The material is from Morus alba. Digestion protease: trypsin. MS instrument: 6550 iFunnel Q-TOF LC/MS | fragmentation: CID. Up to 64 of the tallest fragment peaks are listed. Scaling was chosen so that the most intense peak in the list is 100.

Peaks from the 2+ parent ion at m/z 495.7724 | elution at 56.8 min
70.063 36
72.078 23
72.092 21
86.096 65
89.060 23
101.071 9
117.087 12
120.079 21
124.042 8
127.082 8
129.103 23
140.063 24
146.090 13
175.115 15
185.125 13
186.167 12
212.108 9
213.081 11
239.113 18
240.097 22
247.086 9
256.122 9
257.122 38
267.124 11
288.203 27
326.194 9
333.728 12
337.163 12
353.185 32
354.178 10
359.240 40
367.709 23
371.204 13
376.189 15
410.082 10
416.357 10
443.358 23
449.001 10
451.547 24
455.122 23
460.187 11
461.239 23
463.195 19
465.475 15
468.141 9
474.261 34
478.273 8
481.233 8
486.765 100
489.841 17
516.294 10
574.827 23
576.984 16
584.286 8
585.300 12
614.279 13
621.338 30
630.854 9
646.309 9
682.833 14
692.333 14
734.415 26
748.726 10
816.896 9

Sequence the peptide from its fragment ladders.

From precursor m/z 495.7724 and charge 2+, the neutral mass comes to 989.530 Da.

y series, read from the C-terminus, beginning at water plus a proton (19.018):
y1 175.115: +156.097 = R
y2 288.203: +113.088 = L/I
y3 359.240: +71.037 = A
y4 474.261: +115.021 = D
y5 621.338: +147.077 = F
y6 734.415: +113.077 = L/I
From the final y ion to the full peptide (MH+): 256.12 = perhaps Q + Q

Sequence with mass gaps: {256.12}LFDALR. Leu and Ile weigh the same, so both are written L.

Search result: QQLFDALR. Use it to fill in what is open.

QQ weighs 256.117, for the gap of 256.12.
Its calculated mass is 989.529 Da, and the precursor gives 989.530.

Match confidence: 0.99
Annotated peaks: parent-H2O(2+) at 486.765 | imm. L/I at 86.096 | y3 at 359.240 | b2 at 257.122 | y4 at 474.261 | b3-NH3 at 353.185 | y5 at 621.338 | y2 at 288.203 | y6 at 734.415 | y6(2+) at 367.709 | b2-NH3 at 240.097 | imm. F at 120.079 | b2-H2O at 239.113 | y1 at 175.115 | internal AL at 185.125 | b5-H2O at 614.279 | a1 at 101.071